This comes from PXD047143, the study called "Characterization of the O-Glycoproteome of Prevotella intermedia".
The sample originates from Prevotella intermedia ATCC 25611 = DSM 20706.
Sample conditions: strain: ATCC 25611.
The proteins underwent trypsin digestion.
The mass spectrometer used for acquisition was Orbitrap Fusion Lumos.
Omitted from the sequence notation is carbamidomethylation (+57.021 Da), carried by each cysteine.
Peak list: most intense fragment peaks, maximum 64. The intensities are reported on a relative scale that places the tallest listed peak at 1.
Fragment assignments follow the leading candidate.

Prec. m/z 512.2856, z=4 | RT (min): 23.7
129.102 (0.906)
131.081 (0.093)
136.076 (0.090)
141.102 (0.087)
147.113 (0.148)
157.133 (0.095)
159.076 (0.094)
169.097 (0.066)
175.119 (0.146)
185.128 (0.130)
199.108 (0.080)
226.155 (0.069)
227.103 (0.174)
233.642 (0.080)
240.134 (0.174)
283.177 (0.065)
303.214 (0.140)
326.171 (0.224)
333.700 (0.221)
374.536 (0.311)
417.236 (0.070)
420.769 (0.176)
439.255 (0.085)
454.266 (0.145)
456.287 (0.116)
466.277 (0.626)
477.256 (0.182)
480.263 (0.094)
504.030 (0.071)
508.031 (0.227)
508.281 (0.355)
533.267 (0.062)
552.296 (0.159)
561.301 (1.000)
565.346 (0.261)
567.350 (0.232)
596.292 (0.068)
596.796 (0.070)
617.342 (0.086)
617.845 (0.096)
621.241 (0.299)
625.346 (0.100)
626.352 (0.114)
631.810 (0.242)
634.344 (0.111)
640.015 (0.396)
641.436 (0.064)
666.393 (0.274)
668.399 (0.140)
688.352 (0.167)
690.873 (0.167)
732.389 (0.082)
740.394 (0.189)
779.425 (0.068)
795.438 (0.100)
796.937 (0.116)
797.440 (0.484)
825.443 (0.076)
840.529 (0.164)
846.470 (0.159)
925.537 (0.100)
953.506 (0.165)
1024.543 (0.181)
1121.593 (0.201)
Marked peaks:
175.119	y1 +R
303.214	y2 +K
466.277	y3 +Y
233.642	y3^2
565.346	y4 +V
283.177	y4^2
666.393	y5 +T
333.700	y5^2
795.438	y6 +E
953.506	y8 +GT
477.256	y8^2
1024.543	y9 +A
1121.593	y10 +P
561.301	y10^2
374.536	y10^3
625.346	y11^2 +K
417.236	y11^3
740.394	y13^2 +TE
796.937	y14^2 +I
846.470	y15^2 +V
640.015	y17^3 +PE
480.263	y17^4
226.155	b2 +KP
454.266	b4 +EV
567.350	b5 +I
668.399	b6 +T
797.440	b7 +E
925.537	b8 +K
626.352	b12^2
690.873	b13^2 +E
552.296	y10-H2O^2
169.097	b3-H2O^2
779.425	b7-H2O
617.342	b12-H2O^2
732.389	b14-H2O^2
508.031	precursor-NH3^4
131.081	GT-CO internal
159.076	GT internal
199.108	PE-CO internal
227.103	PE internal
326.171	PEV internal
439.255	PEVI internal
136.076	imm Y
508.281	precursor-NH3^4+i
617.845	b12-H2O^2+i
Assignment: KPEVITEKPAGTETVYKR, 99%
Calculated mass: 2045.1157 Da | Mass error: -1.2 ppm | Explained intensity: 72% | Precursor neutral mass: 2045.113 Da | Peptide ends: one end was not made by the enzyme | Residues the ladder does not order: G11-T12